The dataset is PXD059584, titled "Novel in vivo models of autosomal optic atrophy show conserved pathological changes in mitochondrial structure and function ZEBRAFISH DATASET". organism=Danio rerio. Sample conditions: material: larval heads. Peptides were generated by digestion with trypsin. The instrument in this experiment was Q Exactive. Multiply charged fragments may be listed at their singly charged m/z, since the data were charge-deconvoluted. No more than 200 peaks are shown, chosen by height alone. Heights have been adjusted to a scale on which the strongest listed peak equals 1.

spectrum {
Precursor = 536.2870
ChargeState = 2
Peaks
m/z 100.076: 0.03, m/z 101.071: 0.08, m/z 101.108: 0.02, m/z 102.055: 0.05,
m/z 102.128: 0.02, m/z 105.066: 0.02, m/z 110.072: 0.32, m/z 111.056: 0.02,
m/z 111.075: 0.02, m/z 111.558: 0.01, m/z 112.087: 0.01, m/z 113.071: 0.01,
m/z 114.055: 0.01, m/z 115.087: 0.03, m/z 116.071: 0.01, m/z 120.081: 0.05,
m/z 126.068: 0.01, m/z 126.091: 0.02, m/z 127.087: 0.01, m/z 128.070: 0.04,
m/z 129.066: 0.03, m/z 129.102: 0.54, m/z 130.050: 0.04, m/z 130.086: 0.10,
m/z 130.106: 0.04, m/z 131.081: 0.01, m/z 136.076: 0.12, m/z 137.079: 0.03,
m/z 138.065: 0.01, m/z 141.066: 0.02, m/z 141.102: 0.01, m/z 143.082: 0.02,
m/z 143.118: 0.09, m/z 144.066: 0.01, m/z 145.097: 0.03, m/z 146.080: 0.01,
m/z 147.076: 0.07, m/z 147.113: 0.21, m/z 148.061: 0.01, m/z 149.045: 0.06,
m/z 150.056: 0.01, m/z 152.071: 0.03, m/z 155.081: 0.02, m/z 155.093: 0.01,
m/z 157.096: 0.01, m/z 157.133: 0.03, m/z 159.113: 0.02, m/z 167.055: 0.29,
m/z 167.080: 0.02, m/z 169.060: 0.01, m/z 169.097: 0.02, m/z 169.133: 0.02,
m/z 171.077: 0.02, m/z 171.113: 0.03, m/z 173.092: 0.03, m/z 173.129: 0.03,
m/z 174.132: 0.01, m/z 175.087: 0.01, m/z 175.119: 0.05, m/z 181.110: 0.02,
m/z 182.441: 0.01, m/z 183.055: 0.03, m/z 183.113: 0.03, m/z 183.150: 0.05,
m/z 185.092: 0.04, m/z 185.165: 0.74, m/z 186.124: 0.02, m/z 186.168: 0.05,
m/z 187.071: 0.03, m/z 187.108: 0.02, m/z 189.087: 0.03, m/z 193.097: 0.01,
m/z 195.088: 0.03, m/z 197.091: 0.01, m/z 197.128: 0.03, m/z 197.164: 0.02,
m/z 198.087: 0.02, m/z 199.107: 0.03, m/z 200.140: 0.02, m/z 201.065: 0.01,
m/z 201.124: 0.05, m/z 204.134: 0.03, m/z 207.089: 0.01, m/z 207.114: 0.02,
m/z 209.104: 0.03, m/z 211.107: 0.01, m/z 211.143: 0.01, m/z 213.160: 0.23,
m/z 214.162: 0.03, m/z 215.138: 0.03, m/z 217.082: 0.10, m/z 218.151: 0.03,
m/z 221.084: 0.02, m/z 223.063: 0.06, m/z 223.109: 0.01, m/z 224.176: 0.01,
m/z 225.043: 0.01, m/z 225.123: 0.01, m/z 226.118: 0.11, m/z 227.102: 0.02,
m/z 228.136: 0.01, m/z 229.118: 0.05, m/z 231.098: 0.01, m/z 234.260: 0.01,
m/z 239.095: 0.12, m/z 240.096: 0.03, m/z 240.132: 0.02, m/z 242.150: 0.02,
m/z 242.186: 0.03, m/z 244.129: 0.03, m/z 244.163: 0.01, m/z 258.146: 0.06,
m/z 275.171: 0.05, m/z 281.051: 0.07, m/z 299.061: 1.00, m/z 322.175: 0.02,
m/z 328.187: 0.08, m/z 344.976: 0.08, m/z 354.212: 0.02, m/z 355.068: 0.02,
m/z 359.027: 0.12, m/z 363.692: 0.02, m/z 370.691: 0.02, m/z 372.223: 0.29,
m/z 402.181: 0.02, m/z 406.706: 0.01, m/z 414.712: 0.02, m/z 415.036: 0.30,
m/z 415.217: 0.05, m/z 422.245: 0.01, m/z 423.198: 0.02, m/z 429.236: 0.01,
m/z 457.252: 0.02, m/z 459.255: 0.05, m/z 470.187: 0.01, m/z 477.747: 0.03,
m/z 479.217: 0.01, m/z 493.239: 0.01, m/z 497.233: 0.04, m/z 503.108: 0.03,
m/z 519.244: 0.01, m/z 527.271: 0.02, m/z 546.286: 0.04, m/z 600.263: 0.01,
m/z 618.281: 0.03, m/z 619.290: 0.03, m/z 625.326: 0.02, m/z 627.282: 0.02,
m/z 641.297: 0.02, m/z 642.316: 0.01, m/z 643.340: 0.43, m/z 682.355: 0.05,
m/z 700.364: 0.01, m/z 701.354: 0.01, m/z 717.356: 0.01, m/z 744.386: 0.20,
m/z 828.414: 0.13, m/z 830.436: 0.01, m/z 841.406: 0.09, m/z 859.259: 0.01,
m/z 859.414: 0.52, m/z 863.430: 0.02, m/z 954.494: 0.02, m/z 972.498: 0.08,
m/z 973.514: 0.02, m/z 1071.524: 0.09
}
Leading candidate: VLDTPSSPQK
Confidence: high
Molecular formula: C46H78N12O17
Error: -1.3 ppm
Share of listed intensity explained: 42%
From protein: Titin isoform X1 (ttn.1, A0AC58GHJ4)
Protein's organism: Danio rerio
Precursor neutral mass: 1070.559 Da
Residues the ladder does not order: none
Matched peaks:
- y1, 147.113
- y2, 275.171
- y3, 372.223
- y4, 459.255
- y5, 546.286
- y6, 643.340
- y6²⁺, 322.175
- y7, 744.386
- y8, 859.414
- y9, 972.498
- b2, 213.160
- b3, 328.187
- b4, 429.236
- y1-H2O, 129.102
- y1-NH3, 130.086
- y2-NH3, 258.146
- y3-H2O, 354.212
- y6-H2O, 625.326
- y7-H2O²⁺, 363.692
- y8-H2O, 841.406
- y9-H2O, 954.494
- y9-H2O²⁺, 477.747
- a2, 185.165
- internal PSSPQ, 497.233
- Imm-Q, 101.071
- Imm-K, 101.108
- y1-H2O isotope, 130.106
- a2 isotope, 186.168
- b2 isotope, 214.162